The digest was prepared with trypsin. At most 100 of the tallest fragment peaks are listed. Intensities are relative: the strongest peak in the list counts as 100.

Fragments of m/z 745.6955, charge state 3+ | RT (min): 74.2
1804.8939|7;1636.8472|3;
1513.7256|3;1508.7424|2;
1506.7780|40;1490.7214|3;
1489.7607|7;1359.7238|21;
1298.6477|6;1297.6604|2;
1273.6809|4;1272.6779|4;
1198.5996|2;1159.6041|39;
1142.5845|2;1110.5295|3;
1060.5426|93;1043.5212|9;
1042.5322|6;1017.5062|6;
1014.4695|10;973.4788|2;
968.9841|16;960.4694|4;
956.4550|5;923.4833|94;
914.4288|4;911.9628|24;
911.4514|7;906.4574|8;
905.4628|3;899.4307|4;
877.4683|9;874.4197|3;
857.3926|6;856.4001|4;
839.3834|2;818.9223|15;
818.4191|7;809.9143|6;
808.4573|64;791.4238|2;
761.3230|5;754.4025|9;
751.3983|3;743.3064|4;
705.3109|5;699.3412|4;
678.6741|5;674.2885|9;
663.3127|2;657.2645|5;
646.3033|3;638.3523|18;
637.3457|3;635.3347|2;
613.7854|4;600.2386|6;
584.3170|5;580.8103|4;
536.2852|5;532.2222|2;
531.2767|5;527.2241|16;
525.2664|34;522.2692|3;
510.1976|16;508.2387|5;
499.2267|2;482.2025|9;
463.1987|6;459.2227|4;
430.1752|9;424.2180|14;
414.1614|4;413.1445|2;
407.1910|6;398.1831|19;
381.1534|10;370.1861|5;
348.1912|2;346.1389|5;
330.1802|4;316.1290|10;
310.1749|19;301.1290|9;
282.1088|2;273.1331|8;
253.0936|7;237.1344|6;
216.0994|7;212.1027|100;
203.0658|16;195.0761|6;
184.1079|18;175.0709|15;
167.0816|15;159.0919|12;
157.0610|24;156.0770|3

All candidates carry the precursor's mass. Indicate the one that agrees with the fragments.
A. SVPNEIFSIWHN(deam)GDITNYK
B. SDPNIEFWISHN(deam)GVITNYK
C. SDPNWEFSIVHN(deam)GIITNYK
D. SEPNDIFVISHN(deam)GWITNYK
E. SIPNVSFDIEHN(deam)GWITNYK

Answer: C (SDPNWEFSIVHN(deam)GIITNYK). b and y ions with a match: 5 for A, 7 for B, 16 for C, 4 for D and 4 for E.

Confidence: confident, 99%
Peak annotations: 159.09 W immonium; 175.07 a2; 184.11 int PN-CO; 203.07 b2; 212.10 int PN; 216.10 int TN; 237.13 int VH; 253.09 int HN(deam); 273.13 int NW-CO; 282.11 b3-H2O; 301.13 int NW; 310.17 y2; 316.13 int WE; 330.18 int FSI-H2O; 348.19 int FSI; 398.18 int PNW; 407.19 y3-NH3; 414.16 b4; 424.22 y3; 463.20 int WEF; 508.24 y4-NH3; 525.27 y4; 527.22 int PNWE; 600.24 b5; 638.35 y5; 674.29 int PNWEF; 705.31 b12-H2O 2+; 761.32 int PNWEFS; 791.42 y7-NH3; 808.46 y7; 809.91 y14-NH3 2+; 818.42 y14 2+; 905.46 y8-H2O; 906.46 y8-NH3; 911.45 y15 2+; 923.48 y8; 1042.53 y9-H2O; 1043.52 y9-NH3; 1060.54 y9; 1142.58 y10-NH3; 1159.60 y10; 1272.68 y11; 1273.68 y11 M+1; 1359.72 y12; 1489.76 y13-NH3; 1506.78 y13; 1804.89 y15-NH3